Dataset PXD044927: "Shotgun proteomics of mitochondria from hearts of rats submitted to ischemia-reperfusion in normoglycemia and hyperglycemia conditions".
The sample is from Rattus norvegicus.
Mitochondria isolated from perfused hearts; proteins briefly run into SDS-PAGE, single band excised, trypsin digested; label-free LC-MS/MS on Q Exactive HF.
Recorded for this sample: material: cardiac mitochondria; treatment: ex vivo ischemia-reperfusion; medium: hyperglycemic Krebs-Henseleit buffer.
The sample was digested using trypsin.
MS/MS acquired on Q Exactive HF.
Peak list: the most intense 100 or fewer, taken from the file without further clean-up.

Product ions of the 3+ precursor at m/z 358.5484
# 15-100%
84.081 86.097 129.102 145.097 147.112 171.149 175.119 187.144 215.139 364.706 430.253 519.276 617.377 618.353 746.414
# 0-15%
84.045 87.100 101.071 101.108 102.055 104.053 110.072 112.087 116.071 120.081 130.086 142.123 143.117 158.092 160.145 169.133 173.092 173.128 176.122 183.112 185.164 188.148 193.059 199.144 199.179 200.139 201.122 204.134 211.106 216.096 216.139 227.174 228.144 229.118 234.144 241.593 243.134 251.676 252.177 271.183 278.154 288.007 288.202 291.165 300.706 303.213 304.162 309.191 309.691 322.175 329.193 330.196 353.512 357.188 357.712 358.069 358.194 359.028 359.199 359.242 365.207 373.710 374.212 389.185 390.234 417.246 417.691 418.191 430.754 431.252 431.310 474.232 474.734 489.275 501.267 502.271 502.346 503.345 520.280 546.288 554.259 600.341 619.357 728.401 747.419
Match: TIIEDAKKR (firm, 99%)
Elemental formula: C46H84N14O15 | Monoisotopic mass: 1072.6241 Da | Backbone bonds with an ion: 7 of 8 | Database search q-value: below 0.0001 | From protein: MICOS complex subunit Mic60 (Immt, Q3KR86) | Location: 259-267 | Observed mass: 1072.623 Da | Stretches of unproven order: T1-I2
Peak annotations: 84.05 immonium E-H2O; 84.08 immonium K-NH3; 86.10 immonium L/I; 87.10 immonium L/I M+1; 101.11 immonium K; 102.06 immonium E; 112.09 immonium R-NH3; 158.09 y1-NH3; 175.12 y1; 176.12 y1 M+1; 187.14 a2; 188.15 a2 M+1; 199.18 internal II-CO; 200.14 internal AK; 215.14 b2; 227.17 internal II; 243.13 internal IE; 251.68 y4^2; 252.18 y4^2 M+1; 303.21 y2; 309.19 y5^2; 309.69 y5^2 M+1; 364.71 y6-H2O^2; 365.21 y6-H2O^2 M+1; 373.71 y6^2; 374.21 y6^2 M+1; 430.25 y7^2; 430.75 y7^2 M+1; 431.25 y7^2 M+2; 431.31 y3; 502.35 y4; 503.35 y4 M+1; 600.34 y5-NH3; 617.38 y5; 728.40 y6-H2O; 746.41 y6; 747.42 y6 M+1